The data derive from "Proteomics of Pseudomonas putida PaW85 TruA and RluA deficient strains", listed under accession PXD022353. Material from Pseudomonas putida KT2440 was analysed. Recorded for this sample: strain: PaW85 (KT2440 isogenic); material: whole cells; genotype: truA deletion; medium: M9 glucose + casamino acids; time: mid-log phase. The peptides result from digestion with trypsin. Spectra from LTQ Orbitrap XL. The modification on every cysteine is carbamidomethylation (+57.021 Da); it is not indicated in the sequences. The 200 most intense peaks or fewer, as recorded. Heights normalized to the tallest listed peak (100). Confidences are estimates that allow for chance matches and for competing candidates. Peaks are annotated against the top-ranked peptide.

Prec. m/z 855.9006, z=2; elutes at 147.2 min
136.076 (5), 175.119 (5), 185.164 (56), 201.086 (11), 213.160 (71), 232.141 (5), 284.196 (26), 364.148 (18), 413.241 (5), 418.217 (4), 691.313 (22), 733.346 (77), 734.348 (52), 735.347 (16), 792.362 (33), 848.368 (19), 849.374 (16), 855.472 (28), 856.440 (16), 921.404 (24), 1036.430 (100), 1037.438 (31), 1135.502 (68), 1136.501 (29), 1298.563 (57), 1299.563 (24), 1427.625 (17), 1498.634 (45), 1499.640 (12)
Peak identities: y1 +R 175.119 | y2 +G 232.141 | y3 +W 418.217 | y6 +GSE 691.313 | y7 +T 792.362 | y8 +E 921.404 | y9 +D 1036.430 | y10 +V 1135.502 | y11 +Y 1298.563 | y13 +AE 1498.634 | b2 +VL 213.160 | b3 +A 284.196 | b4 +E 413.241 | a2 185.164 | internal-AE 201.086 | internal-AEY 364.148 | imm. Y 136.076 | y9 M+1 1037.438 | y10 M+1 1136.501 | y11 M+1 1299.563 | y13 M+1 1499.640
Interpretation: VLAEYVDETGSEWGR (prob. 0.99)
Modifications: none
Molecular formula: C75H111N19O27
Bond coverage: 11 of 14
Protein: Glutamate synthase [NADPH] large chain (gltB, Q88CV4)
Location: 1432-1446